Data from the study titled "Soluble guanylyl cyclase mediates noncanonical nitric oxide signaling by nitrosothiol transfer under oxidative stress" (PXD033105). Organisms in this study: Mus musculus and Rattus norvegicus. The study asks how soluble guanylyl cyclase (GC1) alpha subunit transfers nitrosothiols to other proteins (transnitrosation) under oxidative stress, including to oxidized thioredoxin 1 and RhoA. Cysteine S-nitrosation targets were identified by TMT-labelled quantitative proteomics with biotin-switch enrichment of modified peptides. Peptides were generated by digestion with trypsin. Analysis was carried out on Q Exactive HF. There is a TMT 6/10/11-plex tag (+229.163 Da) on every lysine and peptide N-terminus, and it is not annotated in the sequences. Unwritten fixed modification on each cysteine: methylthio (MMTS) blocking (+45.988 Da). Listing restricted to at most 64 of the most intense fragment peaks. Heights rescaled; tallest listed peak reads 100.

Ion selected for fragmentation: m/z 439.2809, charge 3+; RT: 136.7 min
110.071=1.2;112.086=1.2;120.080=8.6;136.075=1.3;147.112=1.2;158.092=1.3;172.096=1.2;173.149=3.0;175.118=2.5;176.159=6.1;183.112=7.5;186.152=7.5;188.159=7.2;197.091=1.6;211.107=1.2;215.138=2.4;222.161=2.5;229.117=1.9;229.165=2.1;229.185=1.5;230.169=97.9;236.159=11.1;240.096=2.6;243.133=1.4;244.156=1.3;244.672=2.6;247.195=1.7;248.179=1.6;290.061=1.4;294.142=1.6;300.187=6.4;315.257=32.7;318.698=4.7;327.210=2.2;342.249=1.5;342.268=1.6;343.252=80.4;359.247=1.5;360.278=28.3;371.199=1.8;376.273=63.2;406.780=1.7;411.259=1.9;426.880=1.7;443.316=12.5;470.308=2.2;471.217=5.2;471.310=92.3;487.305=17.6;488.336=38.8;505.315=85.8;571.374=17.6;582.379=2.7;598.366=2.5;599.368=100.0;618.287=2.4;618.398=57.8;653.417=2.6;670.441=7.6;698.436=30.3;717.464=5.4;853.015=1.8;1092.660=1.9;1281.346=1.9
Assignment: LQQVLEK
Certainty: very strong
Other candidates: none in contention
Formula: C54[13C]8H108N12[15N]2O16
Calculated monoisotopic mass: 1314.8277 Da
Mass error: -5.2 ppm
Backbone bonds with an ion: 6 of 6
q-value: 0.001
Assignments:
mz,ion
599.368,b3
230.169,tag ion
471.310,b2
505.315,y2
343.252,b1
376.273,y1
618.398,y3
315.257,a1
698.436,b4
571.374,a3
487.305,y2-H2O
443.316,a2
670.441,a4
717.464,y4
215.138,internal LE-CO
359.247,y1-NH3
243.133,internal LE
244.156,y2-H2O++